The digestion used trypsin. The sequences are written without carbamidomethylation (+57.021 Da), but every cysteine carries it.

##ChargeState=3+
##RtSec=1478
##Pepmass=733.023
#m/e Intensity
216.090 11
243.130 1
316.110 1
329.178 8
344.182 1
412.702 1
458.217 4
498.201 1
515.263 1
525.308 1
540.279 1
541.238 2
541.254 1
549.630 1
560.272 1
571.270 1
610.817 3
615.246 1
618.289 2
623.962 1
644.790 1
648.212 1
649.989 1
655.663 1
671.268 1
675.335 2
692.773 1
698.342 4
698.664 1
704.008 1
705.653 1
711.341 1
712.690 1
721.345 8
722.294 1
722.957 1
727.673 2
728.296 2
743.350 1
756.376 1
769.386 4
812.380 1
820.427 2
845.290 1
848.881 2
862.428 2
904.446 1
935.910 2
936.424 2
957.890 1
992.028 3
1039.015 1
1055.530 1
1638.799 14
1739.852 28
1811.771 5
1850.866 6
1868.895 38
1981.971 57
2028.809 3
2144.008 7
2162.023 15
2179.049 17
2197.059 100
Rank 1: SQLETTTSEFDREKLQER (confidence 90%)
PTMs: none
Backbone bonds with an ion: 8 of 17
Precursor neutral mass: 2196.047 Da
Order not fixed by the main ion series: T7-S8, F10-R18
Interpreted peaks:
329.178 → b3
344.182 → int. LET
458.217 → b4
541.254 → b5-H2O
610.817 → y9++
675.335 → y10++
743.350 → b7-H2O
769.386 → y12++
1055.530 → y17++
1638.799 → y13
1739.852 → y14
1850.866 → y15-H2O
1868.895 → y15
1981.971 → y16
2197.059 → precursor